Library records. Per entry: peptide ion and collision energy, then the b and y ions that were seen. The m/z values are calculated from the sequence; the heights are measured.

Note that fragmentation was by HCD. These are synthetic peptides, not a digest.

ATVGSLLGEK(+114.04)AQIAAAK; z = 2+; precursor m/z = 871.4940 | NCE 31
ion at 147.113, 9 "y1"
ion at 173.092, 8 "b2"
ion at 218.150, 16 "y2"
ion at 272.160, 1 "b3"
ion at 289.187, 18 "y3"
ion at 329.182, 7 "b4"
ion at 360.224, 28 "y4"
ion at 416.214, 6 "b5"
ion at 473.308, 13 "y5"
ion at 529.298, 12 "b6"
ion at 550.807, 5 "y10^2"
ion at 601.367, 11 "y6"
ion at 607.349, 11 "y11^2"
ion at 635.344, 1 "b12^2"
ion at 642.382, 6 "b7"
ion at 663.891, 6 "y12^2"
ion at 672.404, 22 "y7"
ion at 707.407, 6 "y13^2"
ion at 727.404, 2 "b14^2"
ion at 735.917, 10 "y14^2"
ion at 785.452, 12 "y15^2"
ion at 828.446, 3 "b9"
ion at 835.975, 2 "y16^2"
ion at 914.542, 19 "y8"
ion at 1043.584, 15 "y9"
ion at 1070.584, 4 "b10"
ion at 1100.606, 100 "y10"
ion at 1141.621, 3 "b11"
ion at 1213.690, 46 "y11"
ion at 1269.680, 2 "b12"
ion at 1326.774, 9 "y12"
ion at 1413.806, 5 "y13"
ion at 1470.828, 10 "y14"
ion at 1524.838, 2 "b15"
ion at 1569.896, 1 "y15"

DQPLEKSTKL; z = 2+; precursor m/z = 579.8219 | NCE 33
ion at 132.102, 4 "y1"
ion at 244.093, 69 "b2"
ion at 260.197, 9 "y2"
ion at 341.146, 4 "b3"
ion at 361.245, 3 "y3"
ion at 409.753, 2 "y7^2"
ion at 448.277, 9 "y4"
ion at 454.230, 1 "b4"
ion at 458.279, 100 "y8^2"
ion at 522.308, 2 "y9^2"
ion at 576.372, 14 "y5"
ion at 705.414, 16 "y6"
ion at 818.498, 11 "y7"
ion at 915.551, 75 "y8"

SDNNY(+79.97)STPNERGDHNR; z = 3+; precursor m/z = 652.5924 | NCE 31
ion at 175.119, 3 "y1"
ion at 203.066, 14 "b2"
ion at 317.109, 5 "b3"
ion at 377.689, 5 "y6^2"
ion at 426.221, 26 "y3"
ion at 431.152, 4 "b4"
ion at 442.210, 3 "y7^2"
ion at 499.232, 4 "y8^2"
ion at 547.758, 97 "y9^2"
ion at 598.282, 36 "y10^2"
ion at 641.798, 100 "y11^2"
ion at 674.182, 8 "b5"
ion at 763.313, 48 "y12^2"
ion at 820.334, 37 "y13^2"
ion at 877.356, 13 "y14^2"
ion at 934.869, 2 "y15^2"

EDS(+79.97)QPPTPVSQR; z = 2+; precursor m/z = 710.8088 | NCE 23
ion at 175.119, 3 "y1"
ion at 245.077, 3 "b2"
ion at 303.178, 3 "y2"
ion at 390.210, 20 "y3"
ion at 441.246, 79 "y8^2"
ion at 540.134, 16 "b4"
ion at 586.331, 45 "y5"
ion at 588.774, 1 "y10^2"
ion at 687.378, 2 "y6"
ion at 784.431, 17 "y7"
ion at 835.287, 5 "b7"
ion at 881.484, 100 "y8"
ion at 1009.543, 1 "y9"
ion at 1031.408, 3 "b9"

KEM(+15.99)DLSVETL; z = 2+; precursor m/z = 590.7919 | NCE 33
ion at 132.102, 53 "y1"
ion at 233.150, 100 "y2"
ion at 258.145, 4 "b2"
ion at 360.665, 5 "b6^2"
ion at 362.192, 3 "y3"
ion at 405.180, 7 "b3"
ion at 410.199, 1 "b7^2"
ion at 520.207, 14 "b4"
ion at 525.245, 5 "b9^2"
ion at 633.291, 22 "b5"
ion at 720.323, 45 "b6"
ion at 819.392, 57 "b7"
ion at 948.434, 45 "b8"
ion at 1049.482, 7 "b9"

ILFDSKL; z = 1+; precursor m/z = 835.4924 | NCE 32
ion at 227.175, 100 "b2"
ion at 260.197, 52 "y2"
ion at 347.229, 75 "y3"
ion at 374.244, 14 "b3"
ion at 462.256, 51 "y4"
ion at 489.271, 28 "b4"
ion at 576.303, 17 "b5"
ion at 609.324, 72 "y5"
ion at 704.398, 24 "b6"
ion at 722.408, 35 "y6"

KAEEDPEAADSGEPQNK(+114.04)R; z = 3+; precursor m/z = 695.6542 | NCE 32
ion at 175.119, 4 "y1"
ion at 200.139, 1 "b2"
ion at 329.182, 2 "b3"
ion at 335.656, 1 "b6^2"
ion at 378.709, 67 "y5^2"
ion at 400.177, 3 "b7^2"
ion at 417.257, 3 "y2"
ion at 435.696, 7 "b8^2"
ion at 458.225, 3 "b4"
ion at 471.214, 3 "b9^2"
ion at 515.257, 2 "y8^2"
ion at 528.728, 2 "b10^2"
ion at 531.300, 10 "y3"
ion at 572.244, 2 "b11^2"
ion at 573.251, 20 "b5"
ion at 608.289, 1 "y10^2"
ion at 659.358, 9 "y4"
ion at 670.304, 3 "b6"
ion at 756.411, 100 "y5"
ion at 799.347, 24 "b7"
ion at 870.384, 23 "b8"
ion at 885.454, 6 "y6"
ion at 941.421, 11 "b9"
ion at 942.475, 15 "y7"
ion at 1029.507, 10 "y8"
ion at 1056.448, 12 "b10"
ion at 1143.480, 3 "b11"
ion at 1144.534, 11 "y9"
ion at 1200.501, 8 "b12"
ion at 1215.571, 4 "y10"
ion at 1286.608, 1 "y11"
ion at 1329.544, 10 "b13"

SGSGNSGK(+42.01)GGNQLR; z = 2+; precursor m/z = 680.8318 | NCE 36
ion at 145.061, 11 "b2"
ion at 175.119, 16 "y1"
ion at 232.093, 5 "b3"
ion at 288.203, 8 "y2"
ion at 289.114, 2 "b4"
ion at 403.157, 5 "b5"
ion at 407.730, 3 "y7^2"
ion at 416.262, 6 "y3"
ion at 479.757, 1 "y9^2"
ion at 490.189, 3 "b6"
ion at 530.305, 6 "y4"
ion at 547.211, 2 "b7"
ion at 587.326, 20 "y5"
ion at 644.347, 100 "y6"
ion at 814.453, 23 "y7"
ion at 871.474, 57 "y8"
ion at 958.506, 45 "y9"
ion at 1072.549, 11 "y10"
ion at 1129.571, 7 "y11"
ion at 1216.603, 3 "y12"

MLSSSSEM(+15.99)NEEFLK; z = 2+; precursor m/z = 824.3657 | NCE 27
ion at 147.113, 24 "y1"
ion at 245.132, 76 "b2"
ion at 260.197, 19 "y2"
ion at 332.164, 27 "b3"
ion at 407.265, 21 "y3"
ion at 419.196, 5 "b4"
ion at 506.228, 2 "b5"
ion at 536.308, 14 "y4"
ion at 571.755, 5 "y9^2"
ion at 615.271, 10 "y10^2"
ion at 658.787, 9 "y11^2"
ion at 665.350, 8 "y5"
ion at 702.303, 23 "y12^2"
ion at 758.845, 13 "y13^2"
ion at 779.393, 20 "y6"
ion at 926.429, 30 "y7"
ion at 1055.471, 21 "y8"
ion at 1142.503, 56 "y9"
ion at 1229.535, 49 "y10"
ion at 1241.466, 2 "b11"
ion at 1316.568, 41 "y11"
ion at 1403.599, 100 "y12"
ion at 1516.684, 6 "y13"

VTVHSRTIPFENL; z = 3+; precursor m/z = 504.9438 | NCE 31
ion at 132.102, 37 "y1"
ion at 201.123, 19 "b2"
ion at 246.145, 12 "y2"
ion at 340.696, 2 "b6^2"
ion at 391.219, 17 "b7^2"
ion at 437.251, 7 "b4"
ion at 447.761, 100 "b8^2"
ion at 496.288, 76 "b9^2"
ion at 569.822, 83 "b10^2"
ion at 634.343, 65 "b11^2"
ion at 691.365, 31 "b12^2"
ion at 707.378, 6 "y12^2"
ion at 781.432, 10 "b7"
ion at 894.516, 69 "b8"
ion at 1138.637, 2 "b10"
ion at 1267.679, 3 "b11"

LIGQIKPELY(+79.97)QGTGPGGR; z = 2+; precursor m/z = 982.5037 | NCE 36
ion at 175.119, 4 "y1"
ion at 227.175, 33 "b2"
ion at 232.140, 1 "y2"
ion at 284.197, 6 "b3"
ion at 386.215, 10 "y4"
ion at 412.255, 38 "b4"
ion at 443.236, 11 "y5"
ion at 525.340, 8 "b5"
ion at 544.284, 3 "y6"
ion at 601.305, 7 "y7"
ion at 656.290, 10 "y12^2"
ion at 720.338, 13 "y13^2"
ion at 729.364, 7 "y8"
ion at 776.880, 2 "y14^2"
ion at 869.420, 6 "y16^2"
ion at 972.393, 8 "y9"
ion at 1085.478, 12 "y10"
ion at 1214.520, 5 "y11"
ion at 1311.573, 100 "y12"
ion at 1439.668, 14 "y13"
ion at 1552.752, 4 "y14"